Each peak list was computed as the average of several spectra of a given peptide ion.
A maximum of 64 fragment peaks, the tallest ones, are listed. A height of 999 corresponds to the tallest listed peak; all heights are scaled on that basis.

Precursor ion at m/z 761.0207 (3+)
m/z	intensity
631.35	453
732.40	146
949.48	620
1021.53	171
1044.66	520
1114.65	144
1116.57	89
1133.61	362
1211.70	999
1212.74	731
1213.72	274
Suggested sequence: LFEAAAQC[+57.0215]SGILAGC[+57.0215]TPEEEK
Certainty: 0.60
Marked peaks:
- 631.35: y5
- 732.40: y6
- 949.48: y8
- 1133.61: y10
- 1116.57: y10-NH3

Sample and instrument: Sample organism: Escherichia coli. The spectra were recorded with HCD fragmentation. The fragment scans are low resolution (about ±0.5 m/z).